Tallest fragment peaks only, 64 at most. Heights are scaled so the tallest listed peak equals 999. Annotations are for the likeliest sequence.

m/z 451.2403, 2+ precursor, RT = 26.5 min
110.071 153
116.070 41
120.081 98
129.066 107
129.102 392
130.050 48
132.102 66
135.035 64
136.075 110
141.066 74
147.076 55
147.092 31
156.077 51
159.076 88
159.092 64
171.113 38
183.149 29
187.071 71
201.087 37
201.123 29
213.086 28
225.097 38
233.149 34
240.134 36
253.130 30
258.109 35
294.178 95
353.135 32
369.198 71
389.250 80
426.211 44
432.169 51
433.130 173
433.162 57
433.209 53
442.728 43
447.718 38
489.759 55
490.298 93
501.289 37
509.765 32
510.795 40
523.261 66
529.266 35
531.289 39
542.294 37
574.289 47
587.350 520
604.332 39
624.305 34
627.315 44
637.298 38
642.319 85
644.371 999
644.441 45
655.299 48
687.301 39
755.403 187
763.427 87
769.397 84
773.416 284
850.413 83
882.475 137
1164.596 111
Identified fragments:
mz,ion
132.102,y1 +L
233.149,y2 +T
389.250,y3 +R
490.298,y4 +T
587.350,y5 +P
294.178,y5 2+
644.371,y6 +G
773.416,y7 +E
129.066,b2 +GA
258.109,b3 +E
755.403,y7-H2O
442.728,precursor-NH3 2+
159.076,internal EG-CO
187.071,internal EG
201.087,internal AE
Proposed peptide: GAEGPTRTL
Confidence in the match: 99%
Calculated monoisotopic mass: 900.4665 Da
Mass error: -0.5 ppm
Explained intensity: 46%
Bonds covered: 7 of 8
Protein match: Obscurin-like protein 1 (OBSL1, O75147)
Species: Homo sapiens
Precursor neutral mass: 900.466 Da
Stretches of unproven order: G1-A2

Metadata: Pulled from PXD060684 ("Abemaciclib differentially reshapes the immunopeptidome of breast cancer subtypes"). The biological source of the sample is Homo sapiens. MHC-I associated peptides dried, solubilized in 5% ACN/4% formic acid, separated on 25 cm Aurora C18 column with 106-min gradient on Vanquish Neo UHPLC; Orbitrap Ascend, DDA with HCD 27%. Digestion: none; peptides measured without protease treatment. Instrument for these spectra: LTQ FT.